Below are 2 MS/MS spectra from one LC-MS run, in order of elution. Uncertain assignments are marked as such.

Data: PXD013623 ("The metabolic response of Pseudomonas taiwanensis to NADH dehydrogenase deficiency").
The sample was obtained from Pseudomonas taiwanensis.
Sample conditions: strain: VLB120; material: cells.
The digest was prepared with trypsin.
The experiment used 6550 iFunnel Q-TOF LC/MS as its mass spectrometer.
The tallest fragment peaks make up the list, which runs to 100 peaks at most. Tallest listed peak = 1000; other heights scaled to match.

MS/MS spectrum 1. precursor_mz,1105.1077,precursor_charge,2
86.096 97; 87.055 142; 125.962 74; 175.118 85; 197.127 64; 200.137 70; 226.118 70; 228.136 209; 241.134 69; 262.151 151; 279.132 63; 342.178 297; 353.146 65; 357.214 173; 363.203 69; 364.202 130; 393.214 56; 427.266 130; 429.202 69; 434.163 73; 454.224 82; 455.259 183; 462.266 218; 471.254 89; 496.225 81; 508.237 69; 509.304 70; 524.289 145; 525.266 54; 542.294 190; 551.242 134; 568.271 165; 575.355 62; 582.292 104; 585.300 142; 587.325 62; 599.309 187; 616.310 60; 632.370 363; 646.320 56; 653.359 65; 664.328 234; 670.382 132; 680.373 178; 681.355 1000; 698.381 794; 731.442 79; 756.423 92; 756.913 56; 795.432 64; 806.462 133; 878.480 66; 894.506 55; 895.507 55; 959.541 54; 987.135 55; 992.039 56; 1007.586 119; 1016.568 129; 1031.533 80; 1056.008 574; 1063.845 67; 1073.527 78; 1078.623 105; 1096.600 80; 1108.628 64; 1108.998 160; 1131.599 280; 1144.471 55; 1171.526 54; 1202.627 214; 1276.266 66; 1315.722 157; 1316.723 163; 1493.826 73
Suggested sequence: unidentified

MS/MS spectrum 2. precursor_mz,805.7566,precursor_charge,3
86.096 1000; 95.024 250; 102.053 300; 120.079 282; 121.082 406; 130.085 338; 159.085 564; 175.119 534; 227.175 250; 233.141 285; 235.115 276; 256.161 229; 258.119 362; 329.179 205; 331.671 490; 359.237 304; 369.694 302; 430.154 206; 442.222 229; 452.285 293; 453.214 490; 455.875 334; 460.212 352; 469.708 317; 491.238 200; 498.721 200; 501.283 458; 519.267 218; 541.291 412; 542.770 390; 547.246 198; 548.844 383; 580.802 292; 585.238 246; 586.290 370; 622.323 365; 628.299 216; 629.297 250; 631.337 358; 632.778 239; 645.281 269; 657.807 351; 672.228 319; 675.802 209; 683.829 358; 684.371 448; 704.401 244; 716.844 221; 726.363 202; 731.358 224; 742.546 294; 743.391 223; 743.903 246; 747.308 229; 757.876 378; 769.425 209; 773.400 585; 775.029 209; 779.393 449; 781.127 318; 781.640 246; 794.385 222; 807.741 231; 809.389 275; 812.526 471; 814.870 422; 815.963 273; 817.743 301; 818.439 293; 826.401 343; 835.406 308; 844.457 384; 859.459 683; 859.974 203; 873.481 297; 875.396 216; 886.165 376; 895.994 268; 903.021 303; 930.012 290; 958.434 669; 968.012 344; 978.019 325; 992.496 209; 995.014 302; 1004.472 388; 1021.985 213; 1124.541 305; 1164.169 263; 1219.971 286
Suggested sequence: no peptide assigned